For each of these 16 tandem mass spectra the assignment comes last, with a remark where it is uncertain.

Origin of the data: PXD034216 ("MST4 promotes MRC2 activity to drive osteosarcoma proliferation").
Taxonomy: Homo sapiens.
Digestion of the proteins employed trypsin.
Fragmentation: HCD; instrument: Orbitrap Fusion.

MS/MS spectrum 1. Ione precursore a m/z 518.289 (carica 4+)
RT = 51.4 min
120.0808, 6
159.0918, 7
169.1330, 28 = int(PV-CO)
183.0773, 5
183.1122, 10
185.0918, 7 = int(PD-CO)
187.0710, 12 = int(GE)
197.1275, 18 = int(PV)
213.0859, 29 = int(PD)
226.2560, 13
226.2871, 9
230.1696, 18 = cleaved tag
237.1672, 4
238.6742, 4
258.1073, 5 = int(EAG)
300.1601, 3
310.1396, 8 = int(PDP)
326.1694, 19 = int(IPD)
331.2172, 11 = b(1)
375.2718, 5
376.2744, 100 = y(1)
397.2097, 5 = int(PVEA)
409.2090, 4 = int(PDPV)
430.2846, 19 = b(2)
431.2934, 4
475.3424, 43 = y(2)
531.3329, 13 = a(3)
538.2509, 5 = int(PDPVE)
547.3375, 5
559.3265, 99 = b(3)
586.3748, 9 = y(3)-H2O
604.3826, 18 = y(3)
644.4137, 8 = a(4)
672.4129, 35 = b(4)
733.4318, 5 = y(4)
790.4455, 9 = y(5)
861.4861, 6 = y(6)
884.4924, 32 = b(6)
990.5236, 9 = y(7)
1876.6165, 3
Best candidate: (+229.16)-TVEIPDPVEAGEEVK(+229.16)
Reliability: 99%
Could also be: none

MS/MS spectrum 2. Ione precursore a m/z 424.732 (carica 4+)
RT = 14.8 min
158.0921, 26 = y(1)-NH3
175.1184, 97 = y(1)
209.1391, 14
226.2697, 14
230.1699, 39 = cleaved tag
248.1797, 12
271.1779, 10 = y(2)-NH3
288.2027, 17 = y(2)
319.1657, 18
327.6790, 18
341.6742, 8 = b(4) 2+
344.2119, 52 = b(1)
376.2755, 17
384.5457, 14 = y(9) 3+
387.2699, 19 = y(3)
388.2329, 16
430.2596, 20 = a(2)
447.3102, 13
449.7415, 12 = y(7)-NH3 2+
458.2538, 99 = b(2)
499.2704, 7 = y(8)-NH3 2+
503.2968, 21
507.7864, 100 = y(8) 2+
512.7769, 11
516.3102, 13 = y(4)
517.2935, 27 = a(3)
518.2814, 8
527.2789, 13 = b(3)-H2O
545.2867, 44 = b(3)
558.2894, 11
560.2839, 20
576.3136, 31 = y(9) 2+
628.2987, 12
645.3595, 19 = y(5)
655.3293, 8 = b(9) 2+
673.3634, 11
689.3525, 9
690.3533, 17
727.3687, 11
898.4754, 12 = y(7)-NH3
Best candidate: (+229.16)-NNSHVNREEVIR
Reliability: 99%
Could also be: none

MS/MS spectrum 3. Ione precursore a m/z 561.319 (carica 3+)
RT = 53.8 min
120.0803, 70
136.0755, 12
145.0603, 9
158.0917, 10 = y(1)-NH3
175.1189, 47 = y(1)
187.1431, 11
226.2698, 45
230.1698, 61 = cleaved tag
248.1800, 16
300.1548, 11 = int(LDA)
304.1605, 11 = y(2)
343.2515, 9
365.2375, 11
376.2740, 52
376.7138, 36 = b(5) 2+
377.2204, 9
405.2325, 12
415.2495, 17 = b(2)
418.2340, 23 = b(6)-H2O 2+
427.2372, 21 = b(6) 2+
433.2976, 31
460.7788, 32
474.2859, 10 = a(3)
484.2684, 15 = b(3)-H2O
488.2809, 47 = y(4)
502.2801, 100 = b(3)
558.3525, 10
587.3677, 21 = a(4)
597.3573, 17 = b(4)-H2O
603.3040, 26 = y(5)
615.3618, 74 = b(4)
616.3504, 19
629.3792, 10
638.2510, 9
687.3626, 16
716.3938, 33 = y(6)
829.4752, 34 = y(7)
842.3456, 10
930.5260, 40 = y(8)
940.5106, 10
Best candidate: (+229.16)-NASIHTLLDALER
Reliability: 99%
Could also be: none

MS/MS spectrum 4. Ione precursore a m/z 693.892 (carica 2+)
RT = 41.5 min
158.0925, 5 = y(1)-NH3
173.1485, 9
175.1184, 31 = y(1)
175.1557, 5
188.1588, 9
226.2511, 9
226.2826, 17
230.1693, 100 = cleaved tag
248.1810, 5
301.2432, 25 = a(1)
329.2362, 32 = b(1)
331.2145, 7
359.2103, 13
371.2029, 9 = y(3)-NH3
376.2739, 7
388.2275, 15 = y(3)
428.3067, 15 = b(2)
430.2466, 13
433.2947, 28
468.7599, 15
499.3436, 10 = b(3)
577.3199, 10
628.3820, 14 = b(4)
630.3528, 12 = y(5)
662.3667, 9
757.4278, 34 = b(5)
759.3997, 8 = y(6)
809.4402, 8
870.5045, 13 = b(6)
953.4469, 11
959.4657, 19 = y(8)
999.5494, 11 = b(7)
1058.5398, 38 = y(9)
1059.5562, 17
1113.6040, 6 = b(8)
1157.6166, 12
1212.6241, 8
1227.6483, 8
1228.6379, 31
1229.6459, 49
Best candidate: (+229.16)-VVAEELENVR
Reliability: 99%
Could also be: none

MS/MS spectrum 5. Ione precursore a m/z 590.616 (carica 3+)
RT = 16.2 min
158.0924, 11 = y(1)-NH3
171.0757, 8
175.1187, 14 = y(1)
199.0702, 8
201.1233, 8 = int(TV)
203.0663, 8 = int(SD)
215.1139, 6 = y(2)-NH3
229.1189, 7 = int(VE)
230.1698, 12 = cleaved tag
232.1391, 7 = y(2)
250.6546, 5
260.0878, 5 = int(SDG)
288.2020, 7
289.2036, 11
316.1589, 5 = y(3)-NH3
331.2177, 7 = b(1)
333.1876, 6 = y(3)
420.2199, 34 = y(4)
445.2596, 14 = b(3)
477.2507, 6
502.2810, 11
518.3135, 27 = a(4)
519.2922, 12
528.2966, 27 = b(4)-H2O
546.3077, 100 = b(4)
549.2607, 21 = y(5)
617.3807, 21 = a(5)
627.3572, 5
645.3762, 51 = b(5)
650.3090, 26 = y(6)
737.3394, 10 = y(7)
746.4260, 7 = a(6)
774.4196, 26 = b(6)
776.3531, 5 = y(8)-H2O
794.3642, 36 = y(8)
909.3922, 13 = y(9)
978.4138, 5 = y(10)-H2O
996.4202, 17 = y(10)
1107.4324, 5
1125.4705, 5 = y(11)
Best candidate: (+229.16)-TGGTVESDGSTESTGR
Reliability: 99%
Could also be: none

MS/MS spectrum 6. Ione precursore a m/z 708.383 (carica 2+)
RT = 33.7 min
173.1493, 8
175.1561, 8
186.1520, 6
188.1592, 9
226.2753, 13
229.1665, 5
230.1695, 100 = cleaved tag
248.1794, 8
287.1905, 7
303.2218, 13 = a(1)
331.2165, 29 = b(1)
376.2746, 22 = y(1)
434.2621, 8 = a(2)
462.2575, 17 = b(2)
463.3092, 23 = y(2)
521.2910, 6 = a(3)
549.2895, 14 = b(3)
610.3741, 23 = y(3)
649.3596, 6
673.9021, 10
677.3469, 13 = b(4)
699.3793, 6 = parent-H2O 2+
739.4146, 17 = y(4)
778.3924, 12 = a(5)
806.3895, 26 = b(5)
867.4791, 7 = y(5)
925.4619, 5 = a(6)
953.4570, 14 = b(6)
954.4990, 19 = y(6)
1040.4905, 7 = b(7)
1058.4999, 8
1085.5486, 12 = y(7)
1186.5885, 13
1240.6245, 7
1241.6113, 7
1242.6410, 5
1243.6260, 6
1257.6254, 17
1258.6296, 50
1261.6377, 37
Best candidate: (+229.16)-TMSQEFSK(+229.16)
Reliability: 99%
Could also be: none

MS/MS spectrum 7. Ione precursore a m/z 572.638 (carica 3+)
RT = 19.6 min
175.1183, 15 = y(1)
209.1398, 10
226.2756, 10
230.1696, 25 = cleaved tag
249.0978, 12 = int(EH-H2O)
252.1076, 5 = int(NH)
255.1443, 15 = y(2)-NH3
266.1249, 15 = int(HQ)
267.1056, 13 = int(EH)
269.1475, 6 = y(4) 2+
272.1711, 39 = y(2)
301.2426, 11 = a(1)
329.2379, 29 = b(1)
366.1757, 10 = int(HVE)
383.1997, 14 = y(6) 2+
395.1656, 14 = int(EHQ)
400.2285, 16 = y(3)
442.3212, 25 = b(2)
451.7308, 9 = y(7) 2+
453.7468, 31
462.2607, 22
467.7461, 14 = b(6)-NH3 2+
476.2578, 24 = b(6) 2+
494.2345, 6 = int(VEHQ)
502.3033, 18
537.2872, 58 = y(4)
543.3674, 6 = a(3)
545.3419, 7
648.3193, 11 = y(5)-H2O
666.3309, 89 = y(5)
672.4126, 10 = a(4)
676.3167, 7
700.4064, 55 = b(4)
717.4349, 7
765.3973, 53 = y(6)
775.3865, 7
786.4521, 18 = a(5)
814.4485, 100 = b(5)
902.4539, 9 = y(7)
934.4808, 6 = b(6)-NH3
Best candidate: (+229.16)-VLEENHVEHQPR
Reliability: 99%
Could also be: none

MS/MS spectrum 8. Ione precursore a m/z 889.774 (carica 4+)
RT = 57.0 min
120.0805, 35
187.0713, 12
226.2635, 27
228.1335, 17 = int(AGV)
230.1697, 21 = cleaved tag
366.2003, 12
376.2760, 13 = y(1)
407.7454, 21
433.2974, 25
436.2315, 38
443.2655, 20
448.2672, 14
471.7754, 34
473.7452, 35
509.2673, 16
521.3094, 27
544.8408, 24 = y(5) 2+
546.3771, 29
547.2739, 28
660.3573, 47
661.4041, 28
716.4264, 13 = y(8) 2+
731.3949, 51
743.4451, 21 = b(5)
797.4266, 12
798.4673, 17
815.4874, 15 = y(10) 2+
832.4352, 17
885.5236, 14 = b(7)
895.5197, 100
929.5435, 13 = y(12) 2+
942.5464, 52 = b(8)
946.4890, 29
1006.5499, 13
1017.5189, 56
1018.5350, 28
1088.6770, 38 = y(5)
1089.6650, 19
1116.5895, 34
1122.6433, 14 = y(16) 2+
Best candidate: (+229.16)-TALLDAAGVASLLTTAEVVVTEIPK(+229.16)EEK(+229.16)
Reliability: 90%
Could also be: none

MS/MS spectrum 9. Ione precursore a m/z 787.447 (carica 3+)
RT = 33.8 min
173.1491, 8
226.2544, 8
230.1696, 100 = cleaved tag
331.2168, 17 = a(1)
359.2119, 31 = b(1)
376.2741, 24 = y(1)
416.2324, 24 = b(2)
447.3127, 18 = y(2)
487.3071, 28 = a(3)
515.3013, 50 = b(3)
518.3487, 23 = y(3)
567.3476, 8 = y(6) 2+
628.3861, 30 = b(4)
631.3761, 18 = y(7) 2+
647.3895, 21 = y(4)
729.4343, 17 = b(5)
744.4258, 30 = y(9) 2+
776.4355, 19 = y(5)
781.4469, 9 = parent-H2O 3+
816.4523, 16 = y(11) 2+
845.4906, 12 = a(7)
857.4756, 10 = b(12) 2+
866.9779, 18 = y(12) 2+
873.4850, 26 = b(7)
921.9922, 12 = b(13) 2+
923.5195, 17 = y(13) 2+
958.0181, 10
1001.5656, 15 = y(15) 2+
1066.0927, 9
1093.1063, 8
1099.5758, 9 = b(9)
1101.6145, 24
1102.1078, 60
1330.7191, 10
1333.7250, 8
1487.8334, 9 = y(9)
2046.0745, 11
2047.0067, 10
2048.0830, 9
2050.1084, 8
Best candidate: (+229.16)-EGVLTGSPEQK(+229.16)EEAAK(+229.16)
Reliability: 99%
Could also be: none

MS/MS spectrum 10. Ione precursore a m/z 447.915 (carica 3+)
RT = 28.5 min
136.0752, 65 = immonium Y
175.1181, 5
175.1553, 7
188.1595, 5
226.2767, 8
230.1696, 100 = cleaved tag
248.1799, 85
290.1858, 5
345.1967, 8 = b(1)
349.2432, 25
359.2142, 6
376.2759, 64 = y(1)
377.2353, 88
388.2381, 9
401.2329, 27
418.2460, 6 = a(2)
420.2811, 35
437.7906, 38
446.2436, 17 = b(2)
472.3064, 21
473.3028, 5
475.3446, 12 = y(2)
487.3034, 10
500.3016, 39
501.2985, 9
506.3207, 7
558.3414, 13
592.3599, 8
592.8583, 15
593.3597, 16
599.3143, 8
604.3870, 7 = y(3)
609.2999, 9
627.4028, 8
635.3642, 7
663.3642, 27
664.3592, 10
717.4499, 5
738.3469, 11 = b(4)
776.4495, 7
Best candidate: (+229.16)-DTYEEVK(+229.16)
Reliability: 99%
Could also be: none

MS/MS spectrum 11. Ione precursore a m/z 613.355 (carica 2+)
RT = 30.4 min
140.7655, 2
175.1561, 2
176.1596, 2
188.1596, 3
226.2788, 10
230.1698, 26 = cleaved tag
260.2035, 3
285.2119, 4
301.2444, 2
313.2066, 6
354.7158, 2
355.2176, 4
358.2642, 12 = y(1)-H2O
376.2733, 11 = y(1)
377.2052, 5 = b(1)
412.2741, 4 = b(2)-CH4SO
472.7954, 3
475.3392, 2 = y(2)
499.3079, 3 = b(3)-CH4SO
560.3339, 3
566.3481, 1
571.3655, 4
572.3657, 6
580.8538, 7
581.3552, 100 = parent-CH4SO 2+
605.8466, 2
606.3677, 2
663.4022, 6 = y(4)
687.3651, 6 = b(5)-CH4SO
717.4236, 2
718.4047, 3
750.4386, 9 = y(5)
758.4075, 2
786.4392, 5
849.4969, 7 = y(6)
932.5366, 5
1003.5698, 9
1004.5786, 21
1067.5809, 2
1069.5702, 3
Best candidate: (+229.16)-M(+15.99)VSGMVK(+229.16)
Reliability: 90%
Could also be: none

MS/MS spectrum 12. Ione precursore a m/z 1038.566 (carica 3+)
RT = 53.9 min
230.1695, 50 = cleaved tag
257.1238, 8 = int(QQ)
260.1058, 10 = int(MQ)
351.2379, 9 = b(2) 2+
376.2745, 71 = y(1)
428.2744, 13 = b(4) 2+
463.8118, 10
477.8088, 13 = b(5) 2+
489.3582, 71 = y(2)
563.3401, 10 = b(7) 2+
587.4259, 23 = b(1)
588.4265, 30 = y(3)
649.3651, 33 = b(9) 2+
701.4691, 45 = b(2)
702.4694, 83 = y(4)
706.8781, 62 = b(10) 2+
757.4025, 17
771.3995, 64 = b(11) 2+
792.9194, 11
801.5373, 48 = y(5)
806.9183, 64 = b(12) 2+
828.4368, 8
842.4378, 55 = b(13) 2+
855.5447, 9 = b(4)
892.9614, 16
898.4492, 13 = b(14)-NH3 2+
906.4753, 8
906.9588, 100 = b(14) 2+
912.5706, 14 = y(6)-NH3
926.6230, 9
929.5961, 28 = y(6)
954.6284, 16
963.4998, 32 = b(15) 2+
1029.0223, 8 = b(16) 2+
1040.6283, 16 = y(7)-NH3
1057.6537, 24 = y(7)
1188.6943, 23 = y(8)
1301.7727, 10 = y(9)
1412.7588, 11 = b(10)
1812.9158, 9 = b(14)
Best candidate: (+229.16)-K(+229.16)NPGVGNGDDEAAELMQQVNVLK(+229.16)
Reliability: 99%
Could also be: none

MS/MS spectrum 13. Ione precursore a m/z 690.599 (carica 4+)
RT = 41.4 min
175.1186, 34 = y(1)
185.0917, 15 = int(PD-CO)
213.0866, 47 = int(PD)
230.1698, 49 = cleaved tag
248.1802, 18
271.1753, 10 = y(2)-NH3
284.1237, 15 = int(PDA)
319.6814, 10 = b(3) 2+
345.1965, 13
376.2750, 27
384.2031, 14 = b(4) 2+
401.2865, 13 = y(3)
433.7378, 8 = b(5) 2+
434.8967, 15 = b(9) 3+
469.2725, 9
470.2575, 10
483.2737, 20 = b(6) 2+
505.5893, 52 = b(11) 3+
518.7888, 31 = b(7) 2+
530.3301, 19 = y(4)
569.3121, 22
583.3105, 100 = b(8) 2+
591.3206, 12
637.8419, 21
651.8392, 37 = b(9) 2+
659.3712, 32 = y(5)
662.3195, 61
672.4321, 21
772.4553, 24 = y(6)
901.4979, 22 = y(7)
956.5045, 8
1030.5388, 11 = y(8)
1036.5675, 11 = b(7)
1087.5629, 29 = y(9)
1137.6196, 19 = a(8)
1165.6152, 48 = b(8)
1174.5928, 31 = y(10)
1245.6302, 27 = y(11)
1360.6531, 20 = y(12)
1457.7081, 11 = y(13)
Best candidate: (+229.16)-HRDEVVAEHPDASGEEIEELLR
Reliability: 99%
Could also be: none

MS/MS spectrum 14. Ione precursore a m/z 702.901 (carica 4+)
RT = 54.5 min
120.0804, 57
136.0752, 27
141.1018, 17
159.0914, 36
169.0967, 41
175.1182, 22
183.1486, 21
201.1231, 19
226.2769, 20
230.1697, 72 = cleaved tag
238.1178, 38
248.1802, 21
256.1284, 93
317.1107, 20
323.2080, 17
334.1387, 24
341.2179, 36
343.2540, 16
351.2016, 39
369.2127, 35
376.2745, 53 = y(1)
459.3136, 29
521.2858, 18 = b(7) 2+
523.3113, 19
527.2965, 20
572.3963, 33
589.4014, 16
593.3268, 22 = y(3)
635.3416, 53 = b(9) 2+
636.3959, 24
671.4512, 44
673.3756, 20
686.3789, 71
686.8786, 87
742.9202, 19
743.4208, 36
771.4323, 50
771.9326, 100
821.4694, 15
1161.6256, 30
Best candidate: (+229.16)-HPPHTELLDLQPLPITALGC(+57.02)K(+229.16)
Reliability: 60%
Could also be: something unlisted (confidence 40%)

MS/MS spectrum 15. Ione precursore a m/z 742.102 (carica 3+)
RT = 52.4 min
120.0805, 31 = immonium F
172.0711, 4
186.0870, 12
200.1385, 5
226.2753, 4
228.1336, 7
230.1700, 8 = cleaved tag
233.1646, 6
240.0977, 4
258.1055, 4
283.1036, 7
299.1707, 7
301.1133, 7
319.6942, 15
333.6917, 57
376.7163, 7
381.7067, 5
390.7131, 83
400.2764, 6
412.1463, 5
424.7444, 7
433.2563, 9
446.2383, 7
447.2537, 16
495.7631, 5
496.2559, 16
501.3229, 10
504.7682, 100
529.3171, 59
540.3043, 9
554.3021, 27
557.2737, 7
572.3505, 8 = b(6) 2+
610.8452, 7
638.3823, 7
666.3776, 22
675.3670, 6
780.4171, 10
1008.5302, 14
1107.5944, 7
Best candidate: (+229.16)-K(+229.16)AAVWEITGAEFSK(+229.16)
Reliability: 60%
Could also be: something unlisted (confidence 40%)

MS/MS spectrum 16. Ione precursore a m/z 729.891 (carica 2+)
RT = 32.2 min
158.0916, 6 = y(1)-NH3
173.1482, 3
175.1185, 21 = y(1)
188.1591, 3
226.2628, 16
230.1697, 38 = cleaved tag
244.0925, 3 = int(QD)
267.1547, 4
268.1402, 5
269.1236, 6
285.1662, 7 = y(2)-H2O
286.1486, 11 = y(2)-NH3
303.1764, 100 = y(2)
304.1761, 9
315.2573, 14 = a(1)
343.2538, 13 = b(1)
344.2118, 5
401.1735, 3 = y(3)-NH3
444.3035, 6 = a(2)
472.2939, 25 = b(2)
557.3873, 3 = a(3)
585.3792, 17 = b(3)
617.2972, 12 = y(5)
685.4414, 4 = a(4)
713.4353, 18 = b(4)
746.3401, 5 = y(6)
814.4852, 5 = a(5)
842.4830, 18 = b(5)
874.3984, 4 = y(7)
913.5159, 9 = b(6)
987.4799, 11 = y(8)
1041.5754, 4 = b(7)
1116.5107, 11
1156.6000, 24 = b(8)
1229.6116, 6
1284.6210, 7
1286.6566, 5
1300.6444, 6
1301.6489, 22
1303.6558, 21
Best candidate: (+229.16)-LELQEAQDQR
Reliability: 99%
Could also be: none